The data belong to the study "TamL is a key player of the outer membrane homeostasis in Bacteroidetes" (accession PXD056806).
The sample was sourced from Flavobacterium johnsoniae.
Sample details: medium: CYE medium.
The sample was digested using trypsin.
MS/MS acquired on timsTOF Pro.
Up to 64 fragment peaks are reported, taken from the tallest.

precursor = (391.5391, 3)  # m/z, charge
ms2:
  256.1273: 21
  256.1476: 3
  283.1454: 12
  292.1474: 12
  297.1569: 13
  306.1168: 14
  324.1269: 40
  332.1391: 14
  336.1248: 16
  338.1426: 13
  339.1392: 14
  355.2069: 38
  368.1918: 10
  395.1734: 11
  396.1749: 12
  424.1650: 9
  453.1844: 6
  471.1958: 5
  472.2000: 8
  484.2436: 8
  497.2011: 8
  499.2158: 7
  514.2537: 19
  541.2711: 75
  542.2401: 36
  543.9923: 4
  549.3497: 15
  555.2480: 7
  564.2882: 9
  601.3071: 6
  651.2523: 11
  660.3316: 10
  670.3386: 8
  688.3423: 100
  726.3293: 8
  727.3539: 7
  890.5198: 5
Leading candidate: AISNVFGEHAK (probable, 90%)
Chemical formula: C52H81N15O16
Share of listed intensity explained: 40%
Backbone bonds with an ion: 4 of 10
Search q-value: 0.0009
Neutral mass: 1171.595 Da
Order not shown by the fragments: A1-V5, H9-K11
Matched peaks:
- 355.2069: y3
- 368.1918: b4-H2O
- 471.1958: internal FGEH
- 484.2436: y4
- 541.2711: y5
- 670.3386: y6-H2O
- 688.3423: y6